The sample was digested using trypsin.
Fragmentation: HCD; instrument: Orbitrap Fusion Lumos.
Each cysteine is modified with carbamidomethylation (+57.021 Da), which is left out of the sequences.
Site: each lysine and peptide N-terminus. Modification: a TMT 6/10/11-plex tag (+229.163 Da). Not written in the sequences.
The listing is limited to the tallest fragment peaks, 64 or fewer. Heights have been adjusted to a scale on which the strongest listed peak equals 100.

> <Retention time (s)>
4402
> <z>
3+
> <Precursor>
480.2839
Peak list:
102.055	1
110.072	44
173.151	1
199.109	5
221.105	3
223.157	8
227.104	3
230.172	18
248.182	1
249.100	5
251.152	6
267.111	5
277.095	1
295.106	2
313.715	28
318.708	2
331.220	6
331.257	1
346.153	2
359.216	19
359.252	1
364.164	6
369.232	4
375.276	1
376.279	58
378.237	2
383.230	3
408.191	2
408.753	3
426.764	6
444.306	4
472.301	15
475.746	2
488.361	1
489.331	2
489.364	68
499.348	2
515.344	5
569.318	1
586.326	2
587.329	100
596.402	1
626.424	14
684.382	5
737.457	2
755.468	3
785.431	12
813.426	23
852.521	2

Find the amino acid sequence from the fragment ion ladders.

Precursor m/z 480.2839 at 3+ works out to 1437.830 Da neutral mass.

y series, read from the C-terminus, beginning at water plus a proton (19.018):
y1 376.279: +357.261 = K(+229.16)
y2 489.364: +113.085 = L/I
y3 626.424: +137.060 = H
y4 755.468: +129.044 = E
y5 852.521: +97.053 = P
Spacing between the final y ion and MH+: 586.32 = a gap (residues unknown)

Start at 1.007 (a proton) and follow the b series from the N-terminus:
b1 359.216: +358.209 = E with the terminal +229.16
b2 472.301: +113.085 = L/I
b3 587.329: +115.028 = D
b4 684.382: +97.053 = P
b5 813.426: +129.044 = E
Difference between MH+ less water and the last b ion: 607.40 = a gap (residues unknown)

With a calculated mass of 1437.823 Da, ELDPEHLK is the matched peptide. These steps cannot tell L from I.

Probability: 99%
Ions assigned: y(1) at 376.28, y(2) at 489.36, y(3) at 626.42, y(3)++ at 313.72, y(4) at 755.47, y(4)++ at 378.24, y(5) at 852.52, y(5)++ at 426.76, b(1) at 359.22, b(2) at 472.30, b(3) at 587.33, b(4) at 684.38, b(5) at 813.43, b(6)++ at 475.75, y(1)-NH3 at 359.25, y(4)-H2O at 737.46, y(4)-H2O++ at 369.23, b(3)-H2O at 569.32, a(1) at 331.22, a(2) at 444.31, a(5) at 785.43, int(PE-CO) at 199.11, int(HL-CO) at 223.16, int(PE) at 227.10, int(EH-H2O) at 249.10, int(HL) at 251.15, int(EH) at 267.11, int(PEH-H2O) at 346.15, int(PEH) at 364.16, immonium E at 102.06, immonium H at 110.07, cleaved tag at 230.17